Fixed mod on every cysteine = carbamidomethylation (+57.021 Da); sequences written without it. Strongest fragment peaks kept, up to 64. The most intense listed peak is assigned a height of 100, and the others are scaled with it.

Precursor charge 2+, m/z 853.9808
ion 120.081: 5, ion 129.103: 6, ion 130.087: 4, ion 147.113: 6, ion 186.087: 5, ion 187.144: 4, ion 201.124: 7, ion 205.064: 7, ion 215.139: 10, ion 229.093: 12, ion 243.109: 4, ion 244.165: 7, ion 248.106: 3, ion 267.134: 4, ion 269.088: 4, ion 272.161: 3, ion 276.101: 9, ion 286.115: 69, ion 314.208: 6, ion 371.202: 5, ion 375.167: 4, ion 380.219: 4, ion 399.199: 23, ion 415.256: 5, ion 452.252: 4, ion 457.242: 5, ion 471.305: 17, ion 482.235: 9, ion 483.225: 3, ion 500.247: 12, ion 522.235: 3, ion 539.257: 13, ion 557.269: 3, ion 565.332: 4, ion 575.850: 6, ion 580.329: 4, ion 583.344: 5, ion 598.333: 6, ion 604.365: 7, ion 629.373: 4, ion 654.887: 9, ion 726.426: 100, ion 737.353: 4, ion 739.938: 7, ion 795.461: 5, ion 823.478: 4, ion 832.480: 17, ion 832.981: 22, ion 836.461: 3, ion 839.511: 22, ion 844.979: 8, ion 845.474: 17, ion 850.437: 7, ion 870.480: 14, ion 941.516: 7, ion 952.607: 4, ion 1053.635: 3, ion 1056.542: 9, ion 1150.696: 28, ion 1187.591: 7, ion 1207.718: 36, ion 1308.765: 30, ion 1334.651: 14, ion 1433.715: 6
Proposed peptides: {"[+43.0058]-GQGLTGPTLLPGTPARK": "high"}
Mods: carbamylation on the N-terminus; Calculated monoisotopic mass: 1705.9475 Da; Mass error: -0.3 ppm; Share of listed intensity explained: 71%; Cleavages seen: 11 of 16; Source protein: Peroxisomal bifunctional enzyme (EHHADH, Q08426); Position in protein: 536-552; Taxon: Homo sapiens; Neutral mass: 1705.947 Da
Peak assignments:
ion 120.081: 5 ?, ion 129.103: 6 y1-18, ion 130.087: 4 y1-17, ion 147.113: 6 y1, ion 186.087: 5 QG internal, ion 187.144: 4 LT-28 internal, ion 201.124: 7 ?, ion 205.064: 7 ?, ion 215.139: 10 LT internal, ion 229.093: 12 b2, ion 243.109: 4 ?, ion 244.165: 7 ?, ion 248.106: 3 ?, ion 267.134: 4 ?, ion 269.088: 4 b3-17, ion 272.161: 3 GLT internal, ion 276.101: 9 ?, ion 286.115: 69 b3, ion 314.208: 6 ?, ion 371.202: 5 a4, ion 375.167: 4 ?, ion 380.219: 4 ?, ion 399.199: 23 b4, ion 415.256: 5 ?, ion 452.252: 4 ?, ion 457.242: 5 ?, ion 471.305: 17 y4, ion 482.235: 9 b5-18, ion 483.225: 3 b5-17, ion 500.247: 12 b5, ion 522.235: 3 ?, ion 539.257: 13 b6-18, ion 557.269: 3 b6, ion 565.332: 4 ?, ion 575.850: 6 y11^2, ion 580.329: 4 ?, ion 583.344: 5 ?, ion 598.333: 6 ?, ion 604.365: 7 y12^2, ion 629.373: 4 y6, ion 654.887: 9 y13^2, ion 726.426: 100 y7, ion 737.353: 4 b8-18, ion 739.938: 7 y15^2, ion 795.461: 5 y16-17^2, ion 823.478: 4 ?, ion 832.480: 17 ?, ion 832.981: 22 ?, ion 836.461: 3 ?, ion 839.511: 22 y8, ion 844.979: 8 parent-18^2, ion 845.474: 17 parent-17^2, ion 850.437: 7 b9-18, ion 870.480: 14 ?, ion 941.516: 7 ?, ion 952.607: 4 ?, ion 1053.635: 3 y10, ion 1056.542: 9 ?, ion 1150.696: 28 y11, ion 1187.591: 7 ?, ion 1207.718: 36 y12, ion 1308.765: 30 y13, ion 1334.651: 14 ?, ion 1433.715: 6 ?

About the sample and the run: The sample analysed here came from Homo sapiens. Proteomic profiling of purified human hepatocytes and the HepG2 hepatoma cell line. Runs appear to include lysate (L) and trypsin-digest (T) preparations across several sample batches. Sample details: method: Q Exactive, LC-MS/MS. Proteolytic enzyme: trypsin. The experiment used HCD for fragmentation.